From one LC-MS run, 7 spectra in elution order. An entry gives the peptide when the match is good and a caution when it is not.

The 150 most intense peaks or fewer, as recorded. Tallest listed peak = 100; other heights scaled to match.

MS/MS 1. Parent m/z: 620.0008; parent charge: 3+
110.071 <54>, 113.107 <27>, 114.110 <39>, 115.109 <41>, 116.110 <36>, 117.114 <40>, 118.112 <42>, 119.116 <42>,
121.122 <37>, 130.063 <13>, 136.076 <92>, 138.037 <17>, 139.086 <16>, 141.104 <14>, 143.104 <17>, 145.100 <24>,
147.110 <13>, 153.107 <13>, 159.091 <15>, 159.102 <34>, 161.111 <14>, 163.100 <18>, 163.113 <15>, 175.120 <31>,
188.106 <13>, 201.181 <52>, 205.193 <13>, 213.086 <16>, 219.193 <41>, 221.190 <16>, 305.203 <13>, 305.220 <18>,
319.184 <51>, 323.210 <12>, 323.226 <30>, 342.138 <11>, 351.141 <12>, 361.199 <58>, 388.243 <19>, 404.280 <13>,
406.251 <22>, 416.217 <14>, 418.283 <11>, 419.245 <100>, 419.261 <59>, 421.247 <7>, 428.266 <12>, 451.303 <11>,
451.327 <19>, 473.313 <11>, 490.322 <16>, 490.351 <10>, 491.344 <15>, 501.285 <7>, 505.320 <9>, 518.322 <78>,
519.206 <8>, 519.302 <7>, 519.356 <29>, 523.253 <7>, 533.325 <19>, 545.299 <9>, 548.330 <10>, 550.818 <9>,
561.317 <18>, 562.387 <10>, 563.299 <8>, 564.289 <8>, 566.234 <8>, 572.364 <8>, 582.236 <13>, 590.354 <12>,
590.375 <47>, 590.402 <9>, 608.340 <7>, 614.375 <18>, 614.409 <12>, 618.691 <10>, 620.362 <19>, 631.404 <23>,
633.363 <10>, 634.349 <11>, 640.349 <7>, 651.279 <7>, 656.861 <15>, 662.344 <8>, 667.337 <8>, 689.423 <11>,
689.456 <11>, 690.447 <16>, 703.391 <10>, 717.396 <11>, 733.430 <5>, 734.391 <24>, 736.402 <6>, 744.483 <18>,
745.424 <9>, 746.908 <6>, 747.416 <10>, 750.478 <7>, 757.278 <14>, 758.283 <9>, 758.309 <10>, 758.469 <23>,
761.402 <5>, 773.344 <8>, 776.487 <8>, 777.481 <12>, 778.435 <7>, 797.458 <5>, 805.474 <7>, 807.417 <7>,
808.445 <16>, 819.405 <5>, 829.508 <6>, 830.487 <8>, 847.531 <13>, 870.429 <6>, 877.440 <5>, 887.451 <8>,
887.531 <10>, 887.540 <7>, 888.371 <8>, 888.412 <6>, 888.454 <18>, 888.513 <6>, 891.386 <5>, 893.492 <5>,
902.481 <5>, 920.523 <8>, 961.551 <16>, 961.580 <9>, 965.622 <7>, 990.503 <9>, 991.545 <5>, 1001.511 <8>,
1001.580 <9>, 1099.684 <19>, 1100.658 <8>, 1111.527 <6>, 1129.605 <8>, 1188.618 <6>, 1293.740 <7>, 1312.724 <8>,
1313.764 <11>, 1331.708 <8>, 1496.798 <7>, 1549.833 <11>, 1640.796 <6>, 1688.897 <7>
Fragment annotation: 175.120: y1 +R, 758.309: y6, 662.344: y11 2+, 404.280: b1 +(itraq8)-V, 805.474: b4 +MRN, 902.481: b5 +P, 1001.580: b6 +V, 501.285: b6 2+, 1100.658: b7 +V, 550.818: b7 2+, 608.340: b8 2+ +D, 1312.724: b9 +P, 656.861: b9 2+, 778.435: b11 2+ +QD, 113.107: reporter ion, 114.110: reporter ion, 115.109: reporter ion, 116.110: reporter ion, 117.114: reporter ion, 118.112: reporter ion, 119.116: reporter ion, 121.122: reporter ion
Match: (itraq8)-VMRNPVVDPQDQR (prob. 0.70); alternatively (itraq8)-PETIESLFYLWR (prob. 0.05)
Another sequence also explains some of the peaks.
Neutral mass: 1856.981 Da

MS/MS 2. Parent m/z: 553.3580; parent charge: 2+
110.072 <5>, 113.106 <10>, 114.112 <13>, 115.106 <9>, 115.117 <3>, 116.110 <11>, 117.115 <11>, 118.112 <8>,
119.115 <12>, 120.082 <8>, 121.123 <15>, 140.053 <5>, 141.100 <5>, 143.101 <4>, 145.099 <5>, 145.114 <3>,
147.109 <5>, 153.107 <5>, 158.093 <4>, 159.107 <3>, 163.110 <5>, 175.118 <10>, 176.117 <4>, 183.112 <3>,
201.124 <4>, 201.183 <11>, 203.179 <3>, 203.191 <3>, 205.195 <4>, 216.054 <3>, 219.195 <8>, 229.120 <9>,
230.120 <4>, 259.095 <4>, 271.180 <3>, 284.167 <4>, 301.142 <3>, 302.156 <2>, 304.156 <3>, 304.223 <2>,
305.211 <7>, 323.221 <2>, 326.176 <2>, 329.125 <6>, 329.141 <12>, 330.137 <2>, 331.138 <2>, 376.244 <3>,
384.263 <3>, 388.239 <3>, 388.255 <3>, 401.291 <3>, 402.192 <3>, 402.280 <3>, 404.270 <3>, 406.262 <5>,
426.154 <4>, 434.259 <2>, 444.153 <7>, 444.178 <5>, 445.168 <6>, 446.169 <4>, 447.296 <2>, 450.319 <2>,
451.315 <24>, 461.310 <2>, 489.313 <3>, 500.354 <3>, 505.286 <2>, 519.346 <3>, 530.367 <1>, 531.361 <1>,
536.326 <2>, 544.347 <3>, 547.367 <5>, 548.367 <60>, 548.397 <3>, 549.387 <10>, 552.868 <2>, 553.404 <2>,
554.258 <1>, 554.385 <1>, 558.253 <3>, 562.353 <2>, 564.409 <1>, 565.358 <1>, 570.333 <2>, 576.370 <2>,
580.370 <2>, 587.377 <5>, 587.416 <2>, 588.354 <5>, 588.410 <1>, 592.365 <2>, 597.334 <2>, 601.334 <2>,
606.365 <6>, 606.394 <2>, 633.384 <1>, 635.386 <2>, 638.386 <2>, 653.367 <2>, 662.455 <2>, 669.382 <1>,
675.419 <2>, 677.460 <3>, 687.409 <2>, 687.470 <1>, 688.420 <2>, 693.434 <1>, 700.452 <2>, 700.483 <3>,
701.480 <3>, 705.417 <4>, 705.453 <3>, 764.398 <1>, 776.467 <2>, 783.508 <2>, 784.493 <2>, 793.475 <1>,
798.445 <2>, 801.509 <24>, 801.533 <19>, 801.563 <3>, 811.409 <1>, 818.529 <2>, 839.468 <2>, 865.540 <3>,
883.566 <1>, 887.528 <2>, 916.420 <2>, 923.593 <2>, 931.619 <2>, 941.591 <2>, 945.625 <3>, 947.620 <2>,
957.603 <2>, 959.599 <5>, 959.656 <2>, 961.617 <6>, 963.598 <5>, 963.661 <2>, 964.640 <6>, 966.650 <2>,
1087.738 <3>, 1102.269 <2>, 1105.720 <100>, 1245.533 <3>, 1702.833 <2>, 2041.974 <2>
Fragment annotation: 175.118: y1 +R, 401.291: y3 +IL, 500.354: y4 +V, 587.377: y5 +S, 700.483: y6 +I, 406.262: b1 +(itraq8)-T, 519.346: b2 +I, 606.365: b3 +S, 705.453: b4 +V, 818.529: b5 +I, 931.619: b6 +L, 158.093: y1-NH3, 271.180: y2-NH3, 384.263: y3-NH3, 588.354: b3-H2O, 687.409: b4-H2O, 677.460: a4, 544.347: precursor-H2O 2+, 1105.720: precursor, 305.211: whole tag, 113.106: reporter ion, 114.112: reporter ion, 115.106: reporter ion, 115.117: reporter ion, 116.110: reporter ion, 117.115: reporter ion, 118.112: reporter ion, 119.115: reporter ion, 121.123: reporter ion, 688.420: b4-H2O 13C, 701.480: y6 13C
Match: (itraq8)-TISVILR (prob. 0.30); alternatively (itraq8)-TISVLLR (prob. 0.30); alternatively (itraq8)-TLSVLLR (prob. 0.30)
Leucine and isoleucine cannot be told apart here.
Neutral mass: 1104.701 Da

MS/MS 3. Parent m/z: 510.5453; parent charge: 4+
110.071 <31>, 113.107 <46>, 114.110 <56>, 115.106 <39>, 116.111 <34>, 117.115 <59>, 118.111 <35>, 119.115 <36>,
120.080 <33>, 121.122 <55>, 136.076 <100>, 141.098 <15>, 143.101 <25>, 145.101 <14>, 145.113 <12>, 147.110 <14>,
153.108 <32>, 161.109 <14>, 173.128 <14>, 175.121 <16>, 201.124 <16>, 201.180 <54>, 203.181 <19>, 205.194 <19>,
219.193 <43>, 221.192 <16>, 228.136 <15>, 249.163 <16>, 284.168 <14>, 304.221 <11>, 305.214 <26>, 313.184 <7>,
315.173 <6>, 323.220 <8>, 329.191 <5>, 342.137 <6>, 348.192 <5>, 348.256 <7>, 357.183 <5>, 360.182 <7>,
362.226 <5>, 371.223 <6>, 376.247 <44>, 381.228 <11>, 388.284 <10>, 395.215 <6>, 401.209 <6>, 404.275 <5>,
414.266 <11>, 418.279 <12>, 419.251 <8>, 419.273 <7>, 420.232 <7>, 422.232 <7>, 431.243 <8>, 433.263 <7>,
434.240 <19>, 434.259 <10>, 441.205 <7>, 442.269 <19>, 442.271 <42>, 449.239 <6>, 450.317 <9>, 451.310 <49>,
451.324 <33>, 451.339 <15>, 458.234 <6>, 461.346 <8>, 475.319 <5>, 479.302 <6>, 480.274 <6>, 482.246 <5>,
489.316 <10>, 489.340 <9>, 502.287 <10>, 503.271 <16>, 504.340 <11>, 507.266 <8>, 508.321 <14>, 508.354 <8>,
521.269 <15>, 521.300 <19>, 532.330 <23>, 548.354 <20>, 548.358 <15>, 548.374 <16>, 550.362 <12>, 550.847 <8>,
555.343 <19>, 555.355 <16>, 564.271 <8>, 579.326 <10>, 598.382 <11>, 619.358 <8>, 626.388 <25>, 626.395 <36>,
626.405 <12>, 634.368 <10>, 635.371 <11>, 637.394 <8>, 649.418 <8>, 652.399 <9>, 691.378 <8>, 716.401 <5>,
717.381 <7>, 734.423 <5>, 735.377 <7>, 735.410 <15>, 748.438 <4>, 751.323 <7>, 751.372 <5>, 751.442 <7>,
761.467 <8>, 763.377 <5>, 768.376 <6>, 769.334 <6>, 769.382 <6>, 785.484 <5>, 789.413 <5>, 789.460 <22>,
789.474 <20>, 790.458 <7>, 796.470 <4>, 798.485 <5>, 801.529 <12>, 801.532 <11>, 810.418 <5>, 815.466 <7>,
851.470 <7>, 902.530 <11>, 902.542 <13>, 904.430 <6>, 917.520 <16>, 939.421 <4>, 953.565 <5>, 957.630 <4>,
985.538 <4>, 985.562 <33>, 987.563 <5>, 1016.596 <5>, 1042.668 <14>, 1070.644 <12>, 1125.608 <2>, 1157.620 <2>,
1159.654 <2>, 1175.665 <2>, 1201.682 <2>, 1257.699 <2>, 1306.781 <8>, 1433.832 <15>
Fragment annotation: 451.324: y1 +K(itraq8), 508.354: y2 +G, 637.394: y3 +E, 751.442: y4 +N, 442.271: b1 +(itraq8)-H, 555.355: b2 +L, 626.395: b3 +A, 789.460: b4 +Y, 902.542: b5 +L, 502.287: b6 2+ +T, 1175.665: b8 +AT, 619.358: y3-H2O, 734.423: y4-NH3, 985.562: b6-H2O, 579.326: b8-H2O 2+, 414.266: a1, 598.382: a3, 761.467: a4, 348.192: LAY internal, 357.183: LNE internal, 449.239: AYLT internal, 110.071: Imm-H, 136.076: Imm-Y, 305.214: whole tag, 113.107: reporter ion, 114.110: reporter ion, 115.106: reporter ion, 116.111: reporter ion, 117.115: reporter ion, 118.111: reporter ion, 119.115: reporter ion, 121.122: reporter ion, 790.458: b4 13C
Match: (itraq8)-HLAYLTATLNEGK(itraq8) (prob. 0.99)
PTMs: an iTRAQ 8-plex tag on the N-terminus and an iTRAQ 8-plex tag on K13; Chemical formula: C78[13C]14H151N23[15N]2O26; Neutral mass: 2038.152 Da

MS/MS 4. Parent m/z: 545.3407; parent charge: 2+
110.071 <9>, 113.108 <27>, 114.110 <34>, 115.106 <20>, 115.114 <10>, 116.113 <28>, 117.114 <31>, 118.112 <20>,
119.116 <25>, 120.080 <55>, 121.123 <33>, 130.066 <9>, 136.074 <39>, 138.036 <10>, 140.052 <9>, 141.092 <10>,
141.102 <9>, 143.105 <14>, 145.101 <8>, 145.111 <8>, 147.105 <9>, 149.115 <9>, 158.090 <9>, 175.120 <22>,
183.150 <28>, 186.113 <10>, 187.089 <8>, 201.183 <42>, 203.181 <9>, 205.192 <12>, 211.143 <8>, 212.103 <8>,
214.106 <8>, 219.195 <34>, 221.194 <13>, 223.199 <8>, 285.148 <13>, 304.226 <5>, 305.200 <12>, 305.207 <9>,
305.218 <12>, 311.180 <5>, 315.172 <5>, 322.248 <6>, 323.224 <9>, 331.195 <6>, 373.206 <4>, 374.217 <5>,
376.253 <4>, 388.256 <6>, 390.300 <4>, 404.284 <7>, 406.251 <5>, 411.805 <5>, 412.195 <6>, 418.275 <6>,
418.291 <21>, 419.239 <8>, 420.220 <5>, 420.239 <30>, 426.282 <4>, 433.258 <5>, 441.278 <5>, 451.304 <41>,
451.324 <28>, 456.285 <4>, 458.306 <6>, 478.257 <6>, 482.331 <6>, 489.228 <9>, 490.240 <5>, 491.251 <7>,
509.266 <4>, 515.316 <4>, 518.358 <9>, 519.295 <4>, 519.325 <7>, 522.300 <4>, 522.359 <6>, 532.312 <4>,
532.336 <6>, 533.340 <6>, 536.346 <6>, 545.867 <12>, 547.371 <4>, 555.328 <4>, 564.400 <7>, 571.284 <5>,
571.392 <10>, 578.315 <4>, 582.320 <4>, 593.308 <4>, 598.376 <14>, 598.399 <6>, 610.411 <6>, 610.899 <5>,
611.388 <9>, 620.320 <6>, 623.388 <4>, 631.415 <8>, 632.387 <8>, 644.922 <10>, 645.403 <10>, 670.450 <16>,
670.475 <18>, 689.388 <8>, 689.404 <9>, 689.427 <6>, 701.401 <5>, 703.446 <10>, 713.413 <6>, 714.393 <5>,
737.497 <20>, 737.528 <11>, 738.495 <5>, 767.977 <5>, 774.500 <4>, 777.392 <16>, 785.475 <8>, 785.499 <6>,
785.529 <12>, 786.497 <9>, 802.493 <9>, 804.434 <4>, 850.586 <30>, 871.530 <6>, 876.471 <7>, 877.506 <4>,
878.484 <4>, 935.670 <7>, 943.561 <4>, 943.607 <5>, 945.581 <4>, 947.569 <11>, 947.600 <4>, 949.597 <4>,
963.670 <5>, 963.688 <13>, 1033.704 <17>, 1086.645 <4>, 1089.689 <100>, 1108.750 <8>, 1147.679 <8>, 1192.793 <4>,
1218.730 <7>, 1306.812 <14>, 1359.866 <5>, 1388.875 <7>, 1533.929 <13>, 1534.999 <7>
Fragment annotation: 175.120: y1 +R, 458.306: y4 +GLL, 571.392: y5 +L, 670.450: y6 +V, 420.239: b1 +(itraq8)-D, 519.295: b2 +V, 632.387: b3 +L, 689.404: b4 +G, 802.493: b5 +L, 158.090: y1-NH3, 441.278: y4-NH3, 774.500: a5, 536.346: precursor-H2O 2+, 1089.689: precursor, 305.207: whole tag, 113.108: reporter ion, 114.110: reporter ion, 115.106: reporter ion, 115.114: reporter ion, 116.113: reporter ion, 117.114: reporter ion, 118.112: reporter ion, 119.116: reporter ion
Match: (itraq8)-DVLGLLR (prob. 0.90)
PTMs: an iTRAQ 8-plex tag on the N-terminus; Chemical formula: C42[13C]7H88N13[15N]O13; Neutral mass: 1088.667 Da

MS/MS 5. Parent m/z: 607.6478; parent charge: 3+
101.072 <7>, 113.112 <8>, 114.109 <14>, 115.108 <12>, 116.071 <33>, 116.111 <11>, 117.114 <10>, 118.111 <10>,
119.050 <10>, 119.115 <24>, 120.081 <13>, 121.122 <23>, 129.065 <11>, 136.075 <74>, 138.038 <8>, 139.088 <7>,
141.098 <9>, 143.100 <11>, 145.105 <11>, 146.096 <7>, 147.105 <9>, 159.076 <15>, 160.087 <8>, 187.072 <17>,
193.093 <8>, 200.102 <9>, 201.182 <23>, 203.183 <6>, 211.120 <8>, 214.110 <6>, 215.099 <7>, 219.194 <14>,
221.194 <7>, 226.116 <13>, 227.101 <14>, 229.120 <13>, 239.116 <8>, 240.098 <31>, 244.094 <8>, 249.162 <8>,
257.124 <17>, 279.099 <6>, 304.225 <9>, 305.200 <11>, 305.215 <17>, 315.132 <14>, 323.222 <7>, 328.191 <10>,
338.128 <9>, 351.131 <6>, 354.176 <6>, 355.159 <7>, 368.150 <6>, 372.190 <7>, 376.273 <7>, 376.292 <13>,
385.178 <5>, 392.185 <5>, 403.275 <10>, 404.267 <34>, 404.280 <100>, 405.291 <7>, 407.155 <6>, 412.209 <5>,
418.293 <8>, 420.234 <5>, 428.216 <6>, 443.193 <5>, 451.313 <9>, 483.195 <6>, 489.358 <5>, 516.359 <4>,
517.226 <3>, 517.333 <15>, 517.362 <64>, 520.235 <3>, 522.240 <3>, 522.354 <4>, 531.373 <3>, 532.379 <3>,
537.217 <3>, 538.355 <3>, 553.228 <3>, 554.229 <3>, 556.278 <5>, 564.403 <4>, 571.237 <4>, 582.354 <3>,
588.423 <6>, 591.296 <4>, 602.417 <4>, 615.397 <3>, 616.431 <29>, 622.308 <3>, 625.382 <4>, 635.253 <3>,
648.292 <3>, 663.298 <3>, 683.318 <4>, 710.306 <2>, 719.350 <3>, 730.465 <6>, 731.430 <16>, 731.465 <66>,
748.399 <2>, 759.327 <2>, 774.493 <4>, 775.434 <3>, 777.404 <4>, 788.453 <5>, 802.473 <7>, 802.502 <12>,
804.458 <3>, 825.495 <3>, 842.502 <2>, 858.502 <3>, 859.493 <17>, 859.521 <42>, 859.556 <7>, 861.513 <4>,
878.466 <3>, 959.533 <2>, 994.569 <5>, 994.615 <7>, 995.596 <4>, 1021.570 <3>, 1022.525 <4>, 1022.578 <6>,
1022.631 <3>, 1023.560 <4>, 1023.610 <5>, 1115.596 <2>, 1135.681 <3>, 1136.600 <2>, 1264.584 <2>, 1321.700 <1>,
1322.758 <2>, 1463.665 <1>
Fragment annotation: 372.190: y3 +QQP, 404.280: b1 +(itraq8)-V, 517.362: b2 +L, 616.431: b3 +V, 731.465: b4 +D, 802.502: b5 +A, 859.521: b6 +G, 1022.578: b7 +Y, 1135.681: b8 +I, 1321.700: b10 +DA, 226.116: y2-H2O, 227.101: y2-NH3, 354.176: y3-H2O, 355.159: y3-NH3, 376.292: a1, 489.358: a2, 588.423: a3, 774.493: a5, 244.094: DAG internal, 315.132: DAQ internal, 328.191: LVD internal, 385.178: QQQ internal, 392.185: YID internal, 407.155: DAGY internal, 428.216: IDAQ internal, 443.193: DAQQ internal, 101.072: Imm-Q, 136.075: Imm-Y, 305.215: whole tag, 113.112: reporter ion, 114.109: reporter ion, 115.108: reporter ion, 116.111: reporter ion, 117.114: reporter ion, 118.111: reporter ion, 119.115: reporter ion, 121.122: reporter ion
Match: (itraq8)-VLVDAGYIDAQQQP (prob. 0.99)
PTMs: an iTRAQ 8-plex tag on the N-terminus; Chemical formula: C74[13C]7H129N20[15N]O26; Neutral mass: 1819.922 Da

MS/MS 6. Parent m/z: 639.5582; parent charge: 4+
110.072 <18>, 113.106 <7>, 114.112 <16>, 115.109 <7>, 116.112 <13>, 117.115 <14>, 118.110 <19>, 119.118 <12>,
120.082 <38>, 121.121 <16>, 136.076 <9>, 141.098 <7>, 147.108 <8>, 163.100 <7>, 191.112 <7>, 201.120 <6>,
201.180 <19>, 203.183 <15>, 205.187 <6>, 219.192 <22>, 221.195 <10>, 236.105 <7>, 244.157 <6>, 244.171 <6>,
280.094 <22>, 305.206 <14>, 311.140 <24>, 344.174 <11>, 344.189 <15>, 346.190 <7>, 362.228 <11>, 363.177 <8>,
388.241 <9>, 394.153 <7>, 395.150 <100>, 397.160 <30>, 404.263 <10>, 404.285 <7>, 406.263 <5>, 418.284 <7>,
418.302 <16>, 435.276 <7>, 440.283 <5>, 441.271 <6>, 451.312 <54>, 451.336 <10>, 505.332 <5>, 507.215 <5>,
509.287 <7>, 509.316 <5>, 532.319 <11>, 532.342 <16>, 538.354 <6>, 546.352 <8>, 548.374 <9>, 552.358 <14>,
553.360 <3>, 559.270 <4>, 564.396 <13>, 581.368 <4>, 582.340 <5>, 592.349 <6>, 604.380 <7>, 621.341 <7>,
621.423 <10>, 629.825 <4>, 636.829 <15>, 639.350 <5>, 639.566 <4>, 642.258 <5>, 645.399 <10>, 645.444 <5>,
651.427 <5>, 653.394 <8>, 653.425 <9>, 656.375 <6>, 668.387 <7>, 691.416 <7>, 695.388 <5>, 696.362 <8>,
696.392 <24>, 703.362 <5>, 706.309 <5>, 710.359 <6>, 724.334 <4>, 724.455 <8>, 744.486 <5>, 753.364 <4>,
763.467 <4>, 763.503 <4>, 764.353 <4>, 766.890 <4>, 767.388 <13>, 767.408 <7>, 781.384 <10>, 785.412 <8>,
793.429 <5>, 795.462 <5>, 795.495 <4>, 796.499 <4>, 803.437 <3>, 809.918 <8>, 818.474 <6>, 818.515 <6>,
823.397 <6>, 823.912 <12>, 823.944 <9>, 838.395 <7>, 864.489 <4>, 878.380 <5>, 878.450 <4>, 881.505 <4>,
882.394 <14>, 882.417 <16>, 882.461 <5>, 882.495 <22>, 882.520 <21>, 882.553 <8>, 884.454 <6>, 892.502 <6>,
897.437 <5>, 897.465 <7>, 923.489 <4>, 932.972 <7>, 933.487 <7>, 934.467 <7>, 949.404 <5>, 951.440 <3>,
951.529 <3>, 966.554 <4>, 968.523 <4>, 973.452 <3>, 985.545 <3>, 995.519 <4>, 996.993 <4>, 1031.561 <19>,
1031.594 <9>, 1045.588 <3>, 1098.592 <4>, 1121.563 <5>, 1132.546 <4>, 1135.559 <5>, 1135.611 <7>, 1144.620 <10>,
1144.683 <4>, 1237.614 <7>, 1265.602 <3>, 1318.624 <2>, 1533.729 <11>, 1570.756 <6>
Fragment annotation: 435.276: y3 +FLR, 621.341: y5 +AD, 781.384: y6 +C(cam), 882.417: y7 +T, 995.519: y8 +L, 1132.546: y9 +H, 1318.624: y11 +VS, 1570.756: y13 +HD, 362.228: b1 +(itraq8)-G, 509.287: b2 +F, 656.375: b3 +F, 785.412: b4 +E, 985.545: b6 +VT, 1237.614: b8 +HD, 764.353: y6-NH3, 767.408: b4-H2O, 703.362: b10-H2O 2+, 639.566: precursor 4+, 110.072: Imm-H, 113.106: reporter ion, 114.112: reporter ion, 115.109: reporter ion, 116.112: reporter ion, 117.115: reporter ion, 118.110: reporter ion, 119.118: reporter ion, 121.121: reporter ion
Match: (itraq8)-GFFEVTHDVSHLTC(cam)ADFLR (prob. 0.90)
PTMs: an iTRAQ 8-plex tag on the N-terminus and carbamidomethylation on C14; Chemical formula: C108[13C]7H171N30[15N]O33S; Neutral mass: 2554.204 Da
Probably mixed in: (itraq8)-LYDPVGGEHFNIFAAGLK(itraq8), 4+, precursor 639.84. Ions: 564.396: y2, 581.368: b2, 621.423: y3, 696.392: b3, 763.503: y5, 892.502: b5, 1135.611: b8

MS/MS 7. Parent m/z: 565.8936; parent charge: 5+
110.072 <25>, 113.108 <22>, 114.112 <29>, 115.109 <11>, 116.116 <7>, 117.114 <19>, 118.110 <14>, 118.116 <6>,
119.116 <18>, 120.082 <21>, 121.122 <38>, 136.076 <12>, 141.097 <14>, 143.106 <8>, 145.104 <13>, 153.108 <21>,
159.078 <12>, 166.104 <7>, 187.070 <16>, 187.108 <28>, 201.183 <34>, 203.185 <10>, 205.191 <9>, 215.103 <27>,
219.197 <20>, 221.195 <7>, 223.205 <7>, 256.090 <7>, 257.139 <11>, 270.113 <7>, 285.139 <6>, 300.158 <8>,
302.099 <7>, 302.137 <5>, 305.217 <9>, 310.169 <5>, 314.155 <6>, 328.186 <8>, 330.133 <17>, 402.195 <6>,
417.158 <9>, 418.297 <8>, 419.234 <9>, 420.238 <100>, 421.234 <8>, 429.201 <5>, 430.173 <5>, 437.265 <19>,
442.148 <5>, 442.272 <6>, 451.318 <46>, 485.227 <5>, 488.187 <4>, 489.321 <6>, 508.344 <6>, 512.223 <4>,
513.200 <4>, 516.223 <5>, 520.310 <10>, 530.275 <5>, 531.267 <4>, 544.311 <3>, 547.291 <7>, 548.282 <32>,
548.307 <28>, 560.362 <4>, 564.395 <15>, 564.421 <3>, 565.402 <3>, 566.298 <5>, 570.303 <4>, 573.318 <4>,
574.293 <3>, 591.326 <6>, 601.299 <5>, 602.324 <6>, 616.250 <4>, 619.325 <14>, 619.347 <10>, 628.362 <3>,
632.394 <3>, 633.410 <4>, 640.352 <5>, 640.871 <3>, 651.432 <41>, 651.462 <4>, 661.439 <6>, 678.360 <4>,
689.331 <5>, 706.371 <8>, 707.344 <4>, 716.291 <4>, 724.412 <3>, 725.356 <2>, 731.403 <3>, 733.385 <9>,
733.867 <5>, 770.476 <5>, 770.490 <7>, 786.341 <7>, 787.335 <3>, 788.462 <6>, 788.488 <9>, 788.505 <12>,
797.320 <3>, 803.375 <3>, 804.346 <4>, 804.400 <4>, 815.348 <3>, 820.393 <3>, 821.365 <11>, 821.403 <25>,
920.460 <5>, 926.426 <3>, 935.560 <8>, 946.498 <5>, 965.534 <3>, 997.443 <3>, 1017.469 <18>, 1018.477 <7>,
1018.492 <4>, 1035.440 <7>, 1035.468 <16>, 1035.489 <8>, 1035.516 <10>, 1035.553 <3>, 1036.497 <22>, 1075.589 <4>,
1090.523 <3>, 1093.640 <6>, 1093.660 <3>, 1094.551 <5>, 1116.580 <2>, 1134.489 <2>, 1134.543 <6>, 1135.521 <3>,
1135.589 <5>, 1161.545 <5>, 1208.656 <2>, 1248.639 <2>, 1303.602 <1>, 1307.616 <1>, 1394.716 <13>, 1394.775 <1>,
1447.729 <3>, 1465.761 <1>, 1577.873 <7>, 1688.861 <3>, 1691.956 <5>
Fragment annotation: 451.318: y1 +K(itraq8), 651.432: y3 +SI, 788.488: y4 +H, 935.560: y5 +F, 1093.640: y7 +GT, 1208.656: y8 +D, 640.352: y9 2+ +A, 1394.716: y10 +D, 1465.761: y11 +A, 733.385: y11 2+, 1691.956: y13 +LL, 420.238: b1 +(itraq8)-D, 548.307: b2 +Q, 619.325: b3 +A, 706.371: b4 +S, 821.403: b5 +D, 920.460: b6 +V, 1035.489: b7 +D, 1134.543: b8 +V, 633.410: y3-H2O, 770.476: y4-H2O, 1447.729: y11-H2O, 530.275: b2-H2O, 531.267: b2-NH3, 689.331: b4-NH3, 803.375: b5-H2O, 1017.469: b7-H2O, 520.310: a2, 591.326: a3, 300.158: LAD internal, 302.099: DAD internal, 302.137: SDV internal, 328.186: DVL internal, 330.133: DVD internal, 417.158: SDVD internal, 429.201: DVDV internal, 110.072: Imm-H, 305.217: whole tag, 113.108: reporter ion, 114.112: reporter ion, 115.109: reporter ion, 116.116: reporter ion, 117.114: reporter ion, 118.110: reporter ion, 118.116: reporter ion, 119.116: reporter ion, 121.122: reporter ion, 421.234: b1 13C, 1018.477: b7-H2O 13C
Match: (itraq8)-DQASDVDVLLADADGTFHSIK(itraq8) (prob. 0.99)
PTMs: an iTRAQ 8-plex tag on the N-terminus and an iTRAQ 8-plex tag on K21; Chemical formula: C109[13C]14H197N31[15N]2O42; Neutral mass: 2824.432 Da

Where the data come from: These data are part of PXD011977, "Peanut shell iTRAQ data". This sample is of Arachis hypogaea origin. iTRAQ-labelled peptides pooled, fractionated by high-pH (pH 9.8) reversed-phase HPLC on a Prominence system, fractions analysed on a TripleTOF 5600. Conditions of this sample: run type: fraction series; material: shell; extract: high-pH reversed-phase peptide fraction; itraq channels: mixed treatment conditions. Proteolysis: trypsin. Measurements were performed with TripleTOF 5600 as the instrument.